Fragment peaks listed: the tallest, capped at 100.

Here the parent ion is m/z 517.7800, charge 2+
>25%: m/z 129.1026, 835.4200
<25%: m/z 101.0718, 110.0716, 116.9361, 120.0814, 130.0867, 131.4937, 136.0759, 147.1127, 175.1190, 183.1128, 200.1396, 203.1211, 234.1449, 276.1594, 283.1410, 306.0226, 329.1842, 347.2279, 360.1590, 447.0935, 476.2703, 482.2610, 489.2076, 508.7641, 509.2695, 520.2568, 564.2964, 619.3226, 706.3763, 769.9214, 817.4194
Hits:
- AKEMVELSK, confident
Modified residues: none
Molecular formula: C44H79N11O15S
Mass error: -2.3 ppm
Bonds covered: 7 of 8
Protein: Vacuolar protein-sorting-associated protein 36 (VPS36, Q86VN1)
Protein positions: 188-196
Neutral mass: 1033.545 Da
Residues the ladder does not order: M4-V5
Matched peaks: {"y1": 147.1127, "y2": 234.1449, "y3": 347.2279, "y4": 476.2703, "y6": 706.3763, "y7": 835.4200, "y8^2+": 482.2610, "b2": 200.1396, "b3": 329.1842, "y1-H2O": 129.1026, "y1-NH3": 130.0867, "y7-H2O": 817.4194, "b2-NH3": 183.1128, "p-NH3^2+": 509.2695, "int. EMV": 360.1590}

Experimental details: Sample species: Homo sapiens. Experimental condition: run type: fraction series; material: kidney cortex biopsy, pooled; fraction: gel slice 15. Digest: trypsin. These spectra were measured on Q Exactive HF.